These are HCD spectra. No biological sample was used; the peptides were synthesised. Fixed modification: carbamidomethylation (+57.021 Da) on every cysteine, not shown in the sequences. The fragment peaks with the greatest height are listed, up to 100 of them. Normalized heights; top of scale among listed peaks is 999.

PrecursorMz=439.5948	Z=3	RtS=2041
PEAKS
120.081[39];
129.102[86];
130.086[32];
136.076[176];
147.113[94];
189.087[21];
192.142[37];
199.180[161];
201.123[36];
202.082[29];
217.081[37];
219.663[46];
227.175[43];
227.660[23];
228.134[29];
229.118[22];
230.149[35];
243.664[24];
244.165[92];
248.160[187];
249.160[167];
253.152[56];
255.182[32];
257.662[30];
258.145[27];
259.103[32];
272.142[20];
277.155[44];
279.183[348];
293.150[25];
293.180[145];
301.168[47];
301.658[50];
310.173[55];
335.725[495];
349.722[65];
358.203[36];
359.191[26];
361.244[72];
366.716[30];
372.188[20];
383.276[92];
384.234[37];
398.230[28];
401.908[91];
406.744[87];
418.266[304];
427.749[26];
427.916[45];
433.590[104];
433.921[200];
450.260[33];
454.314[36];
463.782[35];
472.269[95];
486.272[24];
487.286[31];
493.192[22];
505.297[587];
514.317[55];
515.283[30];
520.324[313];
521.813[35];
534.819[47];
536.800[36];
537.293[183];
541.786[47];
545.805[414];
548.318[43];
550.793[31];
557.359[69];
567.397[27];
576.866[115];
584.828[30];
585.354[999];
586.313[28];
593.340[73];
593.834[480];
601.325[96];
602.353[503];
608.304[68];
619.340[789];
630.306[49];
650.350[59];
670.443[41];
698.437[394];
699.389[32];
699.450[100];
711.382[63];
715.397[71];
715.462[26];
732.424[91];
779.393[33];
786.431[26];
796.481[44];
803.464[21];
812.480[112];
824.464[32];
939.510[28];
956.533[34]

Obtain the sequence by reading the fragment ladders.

Since the precursor at m/z 439.5948 has charge 3+, its neutral mass is 1315.763 Da.

y series, C-terminal residue first, counted from water plus a proton (19.018):
y1 147.113: +128.095 = K
y2 248.160: +101.047 = T
y3 361.244: +113.084 = L/I
y4 418.266: +57.022 = G
y5 505.297: +87.031 = S
y6 619.340: +114.043 = N
y7 732.424: +113.084 = L/I
y8 803.464: +71.040 = A
Gap from the last y ion to MH+: 513.31 = residues left unassigned

The b ions, taken from the N-terminus, build up from a proton (1.007):
b2 227.175: +226.168 = a mass that would fit L/I + L/I
b3 383.276: +156.101 = R
b4 514.317: +131.041 = M
b5 585.354: +71.037 = A
b6 698.437: +113.083 = L/I
b7 812.480: +114.043 = N
b9 956.533: +144.053 = a gap that may be G + S (this step gives no order)
Delta mass, final b ion to full peptide (MH+ minus water): 342.23 = residues left unassigned

Together the steps give <gap 226.168>RMALNSGLTK, with each open stretch written as its mass. Mass does not tell L from I, so L stands for either.

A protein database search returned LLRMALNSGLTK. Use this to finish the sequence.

226.168: LL, 226.168 by calculation
Peptide mass: 1315.765 Da (calculated).

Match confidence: 0.99
Peak identities: 147.11 -> y1, 248.16 -> y2, 361.24 -> y3, 418.27 -> y4, 505.30 -> y5, 253.15 -> y5^2, 619.34 -> y6, 310.17 -> y6^2, 732.42 -> y7, 366.72 -> y7^2, 803.46 -> y8, 545.81 -> y10^2, 602.35 -> y11^2, 227.18 -> b2, 383.28 -> b3, 192.14 -> b3^2, 514.32 -> b4, 257.66 -> b4^2, 585.35 -> b5, 293.18 -> b5^2, 698.44 -> b6, 349.72 -> b6^2, 812.48 -> b7, 406.74 -> b7^2, 450.26 -> b8^2, 956.53 -> b9, 129.10 -> y1-H2O, 130.09 -> y1-NH3, 230.15 -> y2-H2O, 201.12 -> y4-NH3^2, 487.29 -> y5-H2O, 601.33 -> y6-H2O, 301.17 -> y6-H2O^2, 301.66 -> y6-NH3^2, 715.40 -> y7-NH3, 358.20 -> y7-NH3^2, 786.43 -> y8-NH3, 536.80 -> y10-H2O^2, 537.29 -> y10-NH3^2, 593.34 -> y11-H2O^2, 593.83 -> y11-NH3^2, 398.23 -> b7-NH3^2, 939.51 -> b9-NH3, 199.18 -> a2, 557.36 -> a5, 670.44 -> a6, 433.59 -> precursor-H2O^3, 433.92 -> precursor-NH3^3, 202.08 -> NS internal, 228.13 -> LN internal, 258.15 -> SGL internal, 259.10 -> NSG internal, 359.19 -> SGLT internal, 372.19 -> LNSG internal, 472.27 -> LRMA internal